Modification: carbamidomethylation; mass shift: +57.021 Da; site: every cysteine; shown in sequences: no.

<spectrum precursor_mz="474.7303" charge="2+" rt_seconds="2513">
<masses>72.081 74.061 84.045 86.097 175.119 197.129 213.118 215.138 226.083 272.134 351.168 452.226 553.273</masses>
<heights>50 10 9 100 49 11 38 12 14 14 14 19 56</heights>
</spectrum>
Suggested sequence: [Gln->pyro-Glu]-QNGLTYNR
Reliability: 99%
Alternative assignments: none found
Calculated mass: 947.4461 Da
Precursor mass error: -0.0 ppm
Cleavages seen: 4 of 7
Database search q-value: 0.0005
Stretches of unproven order: Q1-N2, G3-L4, Y6-N7
Assigned peaks: 74.061 is imm T, 84.045 is a1, 86.097 is imm L/I, 175.119 is y1, 197.129 is int(LT-H2O), 215.138 is int(LT), 226.083 is b2, 272.134 is y2-NH3, 452.226 is y3, 553.273 is y4

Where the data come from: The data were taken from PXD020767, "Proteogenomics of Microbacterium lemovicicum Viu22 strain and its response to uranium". The sample derives from Microbacterium sp. LEw-1055. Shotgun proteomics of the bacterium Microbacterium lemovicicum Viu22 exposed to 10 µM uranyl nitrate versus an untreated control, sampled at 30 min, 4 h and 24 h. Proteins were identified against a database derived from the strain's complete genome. Sample conditions: strain: Viu22. The peptides result from digestion with trypsin. What were the spectra measured on? Q Exactive HF.